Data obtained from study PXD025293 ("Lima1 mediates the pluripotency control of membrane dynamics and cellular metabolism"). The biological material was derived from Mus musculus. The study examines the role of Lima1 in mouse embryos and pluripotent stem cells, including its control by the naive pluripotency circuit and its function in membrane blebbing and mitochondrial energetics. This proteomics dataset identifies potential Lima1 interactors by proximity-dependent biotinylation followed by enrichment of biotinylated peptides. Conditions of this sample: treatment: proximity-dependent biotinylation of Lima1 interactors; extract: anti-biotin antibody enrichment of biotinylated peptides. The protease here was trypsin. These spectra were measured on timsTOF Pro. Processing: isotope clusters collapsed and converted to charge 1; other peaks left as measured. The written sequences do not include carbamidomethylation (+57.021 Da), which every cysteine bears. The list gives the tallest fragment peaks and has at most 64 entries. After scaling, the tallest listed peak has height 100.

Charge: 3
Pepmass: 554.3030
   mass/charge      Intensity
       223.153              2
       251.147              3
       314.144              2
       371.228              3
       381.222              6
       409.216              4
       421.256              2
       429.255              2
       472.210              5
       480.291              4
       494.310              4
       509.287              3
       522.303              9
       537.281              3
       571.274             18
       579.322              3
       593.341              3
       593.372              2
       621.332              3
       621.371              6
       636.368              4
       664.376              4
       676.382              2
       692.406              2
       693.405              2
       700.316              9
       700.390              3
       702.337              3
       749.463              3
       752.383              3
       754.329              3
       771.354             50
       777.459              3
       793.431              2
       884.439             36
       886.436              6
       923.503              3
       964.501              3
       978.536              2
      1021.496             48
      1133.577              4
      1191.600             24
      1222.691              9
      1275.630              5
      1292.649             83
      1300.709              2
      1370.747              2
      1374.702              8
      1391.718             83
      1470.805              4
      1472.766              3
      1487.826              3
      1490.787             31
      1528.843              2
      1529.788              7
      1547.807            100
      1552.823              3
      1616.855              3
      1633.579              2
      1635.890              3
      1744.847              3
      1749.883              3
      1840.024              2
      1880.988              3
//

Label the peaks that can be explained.
y3 (472.21), y4 (571.27), y5 (700.32), y6 (771.35), y7 (884.44), y8 (1021.50), y10 (1191.60), y11 (1292.65), y12 (1391.72), y13 (1490.79), y14 (1547.81), b8 (777.46), y6-NH3 (754.33), y11-NH3 (1275.63), y12-NH3 (1374.70), y13-H2O (1472.77), y14-H2O (1529.79), a8 (749.46), internal LH-CO (223.15), internal LH (251.15), internal VTGL (371.23), internal TGLH (409.22), internal GLHL (421.26)

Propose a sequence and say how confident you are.
LGVVTGLHLAEVCHR, probability 0.99

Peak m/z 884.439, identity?
The m/z 884.439 peak is y7, meaning the last 7 residues (LAEVCHR), charge 1+.

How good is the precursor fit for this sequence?
Theoretical m/z = 554.3032, thus error = -0.4 ppm.

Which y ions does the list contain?
y3, y4, y5, y6, y7, y8, y10, y11, y12, y13 and y14.

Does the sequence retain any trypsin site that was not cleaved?
None.